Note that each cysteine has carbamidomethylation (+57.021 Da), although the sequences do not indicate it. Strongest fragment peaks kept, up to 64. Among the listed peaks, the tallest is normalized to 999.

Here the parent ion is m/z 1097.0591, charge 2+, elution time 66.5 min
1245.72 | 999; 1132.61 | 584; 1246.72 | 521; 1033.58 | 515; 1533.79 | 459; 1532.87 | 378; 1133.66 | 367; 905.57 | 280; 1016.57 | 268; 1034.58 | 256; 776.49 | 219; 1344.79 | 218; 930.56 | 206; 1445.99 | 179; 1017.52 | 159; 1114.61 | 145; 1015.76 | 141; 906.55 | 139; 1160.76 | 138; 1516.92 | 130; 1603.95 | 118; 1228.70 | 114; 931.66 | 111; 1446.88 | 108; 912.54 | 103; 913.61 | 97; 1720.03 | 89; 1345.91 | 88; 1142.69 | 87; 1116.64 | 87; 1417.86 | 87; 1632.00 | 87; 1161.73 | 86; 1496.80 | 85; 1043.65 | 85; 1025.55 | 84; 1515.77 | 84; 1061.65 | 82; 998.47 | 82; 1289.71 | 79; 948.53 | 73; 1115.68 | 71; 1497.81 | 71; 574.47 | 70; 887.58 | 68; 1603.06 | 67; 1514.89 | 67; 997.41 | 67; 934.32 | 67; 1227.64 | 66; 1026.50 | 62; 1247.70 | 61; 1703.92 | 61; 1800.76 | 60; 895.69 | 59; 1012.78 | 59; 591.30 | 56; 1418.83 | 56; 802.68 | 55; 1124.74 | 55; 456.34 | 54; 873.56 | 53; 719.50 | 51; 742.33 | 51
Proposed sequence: AQFQSVSTVIVQEGQTNQTK 99%
PTMs: none
Formula: C93H153N27O34
Backbone bonds with an ion: 12 of 19
Protein: DUF1410 domain-containing protein (mhp447, Q600K8)
Location: 1316-1335
Measured neutral mass: 2192.104 Da
Order not shown by the fragments: A1-S5, N17-K20
Peak labels:
  574.47 y5-NH3
  591.30 y5
  719.50 y6
  776.49 y7
  887.58 y8-H2O
  905.57 y8
  906.55 y8 13C
  930.56 b9-H2O
  931.66 b9-H2O 13C
  948.53 b9
  1016.57 y9-NH3
  1017.52 y9-NH3 13C
  1033.58 y9
  1034.58 y9 13C
  1043.65 b10-H2O
  1061.65 b10
  1114.61 y10-H2O
  1132.61 y10
  1133.66 y10 13C
  1142.69 b11-H2O
  1160.76 b11
  1161.73 b11 13C
  1227.64 y11-H2O
  1228.70 y11-NH3
  1245.72 y11
  1246.72 y11 13C
  1344.79 y12
  1345.91 y12 13C
  1417.86 b13
  1418.83 b13 13C
  1445.99 y13
  1446.88 y13 13C
  1514.89 y14-H2O
  1515.77 y14-NH3
  1532.87 y14
  1603.06 b15
  1632.00 y15
  1703.92 b16

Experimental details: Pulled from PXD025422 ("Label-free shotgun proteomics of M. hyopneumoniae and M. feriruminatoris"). The study covers Mesomycoplasma hyopneumoniae 232 and Mycoplasma feriruminatoris. Recorded for this sample: strain: 232; material: cells; medium: Hayflick medium without glucose with 0.5% sodium pyruvate; time: 48 h growth. Digested with trypsin. These are CID spectra acquired on LTQ Orbitrap Velos. Expect fragment mass errors of up to 0.5 m/z.